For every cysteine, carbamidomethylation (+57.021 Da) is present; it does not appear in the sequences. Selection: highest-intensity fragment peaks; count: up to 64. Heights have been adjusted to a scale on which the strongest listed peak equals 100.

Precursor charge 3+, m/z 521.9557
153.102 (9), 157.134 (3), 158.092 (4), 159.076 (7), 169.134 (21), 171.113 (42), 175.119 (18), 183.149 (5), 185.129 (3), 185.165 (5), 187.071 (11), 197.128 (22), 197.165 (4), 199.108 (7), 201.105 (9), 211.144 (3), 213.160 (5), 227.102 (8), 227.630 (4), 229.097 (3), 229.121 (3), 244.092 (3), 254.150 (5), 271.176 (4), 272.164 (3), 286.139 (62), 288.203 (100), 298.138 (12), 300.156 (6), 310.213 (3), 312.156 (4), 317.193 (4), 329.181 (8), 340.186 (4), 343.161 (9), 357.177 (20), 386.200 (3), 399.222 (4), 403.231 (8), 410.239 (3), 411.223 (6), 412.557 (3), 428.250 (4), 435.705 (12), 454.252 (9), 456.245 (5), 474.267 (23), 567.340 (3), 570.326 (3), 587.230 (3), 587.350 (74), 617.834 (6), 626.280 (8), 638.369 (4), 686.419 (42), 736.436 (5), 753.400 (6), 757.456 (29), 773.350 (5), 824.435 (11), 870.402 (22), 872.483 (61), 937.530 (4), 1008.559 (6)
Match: IPVLTGLPFGHCPR, 90%
Chemical formula: C72H114N20O17S
Monoisotopic mass: 1562.8392 Da
Bond coverage: 6 of 13
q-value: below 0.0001
Protein: L,D-carboxypeptidase A (ldcA, Q1LN19)
Position in protein: 264-277
Protein's organism: Cupriavidus metallidurans
Neutral mass: 1562.845 Da
Order not fixed by the main ion series: I1-P2, L4-L7, G10-P13
Peaks accounted for: 175.119 -> y1; 626.280 -> y5; 773.350 -> y6; 870.402 -> y7; 435.705 -> y7++; 211.144 -> b2; 310.213 -> b3; 158.092 -> y1-NH3; 183.149 -> a2
Looks chimeric with: GIDAVLADLR, charge 2, m/z 521.80; its peaks: 171.113 -> b2; 286.139 -> b3; 288.203 -> y2; 357.177 -> b4; 403.231 -> y3; 456.245 -> b5; 474.267 -> y4; 587.350 -> y5; 686.419 -> y6; 757.456 -> y7; 872.483 -> y8

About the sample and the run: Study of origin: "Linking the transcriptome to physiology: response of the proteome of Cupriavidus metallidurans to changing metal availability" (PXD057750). Sampled organism(s): Cupriavidus metallidurans CH34. Recorded for this sample: medium: Tris-buffered mineral salt medium with sodium gluconate. The proteins had been digested by trypsin. Acquired on Orbitrap Exploris 480 with HCD.